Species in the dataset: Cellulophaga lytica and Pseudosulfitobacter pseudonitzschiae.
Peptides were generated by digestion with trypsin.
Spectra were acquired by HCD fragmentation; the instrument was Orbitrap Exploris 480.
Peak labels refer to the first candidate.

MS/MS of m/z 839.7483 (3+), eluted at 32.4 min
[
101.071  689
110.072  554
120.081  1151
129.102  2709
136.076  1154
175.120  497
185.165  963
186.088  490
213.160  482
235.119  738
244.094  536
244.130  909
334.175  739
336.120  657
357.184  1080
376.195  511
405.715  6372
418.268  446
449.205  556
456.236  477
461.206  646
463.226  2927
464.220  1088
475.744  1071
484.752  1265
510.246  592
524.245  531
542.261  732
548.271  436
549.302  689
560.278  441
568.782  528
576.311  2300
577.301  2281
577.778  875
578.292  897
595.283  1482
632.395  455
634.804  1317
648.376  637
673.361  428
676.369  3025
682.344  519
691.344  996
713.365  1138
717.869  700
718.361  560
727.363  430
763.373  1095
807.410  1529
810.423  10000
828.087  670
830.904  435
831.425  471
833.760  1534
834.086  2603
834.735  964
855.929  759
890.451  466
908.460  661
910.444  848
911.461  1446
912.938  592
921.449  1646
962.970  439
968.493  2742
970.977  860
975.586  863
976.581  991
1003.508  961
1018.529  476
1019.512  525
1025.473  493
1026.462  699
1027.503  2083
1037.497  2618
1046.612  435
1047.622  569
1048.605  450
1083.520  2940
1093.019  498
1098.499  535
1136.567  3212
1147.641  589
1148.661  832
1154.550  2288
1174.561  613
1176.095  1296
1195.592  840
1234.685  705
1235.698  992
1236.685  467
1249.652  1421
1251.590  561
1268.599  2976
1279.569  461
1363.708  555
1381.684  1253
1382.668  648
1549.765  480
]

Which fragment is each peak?
Imm-H	110.072
Imm-Y	136.076
y1	175.120
int(LV-CO)	185.165
int(NA)	186.088
int(LV)	213.160
int(PH)	235.119
int(ADG)	244.094
b2	244.130
int(GYL)	334.175
int(DGY)	336.120
y6(2+)	357.184
y3	376.195
y7(2+)	405.715
int(DGYL)	449.205
y8(2+)	456.236
int(VMTE)	461.206
y4	463.226
b4	464.220
y9-H2O(2+)	475.744
y9(2+)	484.752
b9-H2O(2+)	510.246
y10(2+)	542.261
a5	549.302
b5-NH3	560.278
b10(2+)	568.782
y5	576.311
b5	577.301
y11(2+)	577.778
y12(2+)	634.804
a6	648.376
b6	676.369
b12(2+)	682.344
y13(2+)	691.344
y6	713.365
b13(2+)	717.869
b7	807.410
y7	810.423
precursor-H2O(3+)	833.760
precursor-NH3(3+)	834.086
y16(2+)	855.929
b8-H2O	890.451
b8	908.460
y8	911.461
y17-NH3(2+)	912.938
y17(2+)	921.449
b18-NH3(2+)	962.970
y9	968.493
y18(2+)	970.977
y19-H2O(2+)	1018.529
b19-NH3(2+)	1019.512
y19(2+)	1027.503
b9	1037.497
y10	1083.520
b10	1136.567
y11	1154.550
b11	1249.652
y12-NH3	1251.590
y12	1268.599
b12	1363.708
y13	1381.684
b14	1549.765

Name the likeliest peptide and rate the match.
KDGYLVMTEVLNADGTPHLSNSR (0.90)

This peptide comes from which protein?
Glutamine synthetase (Celly_2396, F0RH09, Cellulophaga lytica), residues 71 to 93.

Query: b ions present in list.
b2, b4, b5, b6, b7, b8, b9, b10, b11, b12, b13 and b14.

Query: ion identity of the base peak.
Identity of m/z 810.423: y7 - the last 7 residues (PHLSNSR), charge 1+.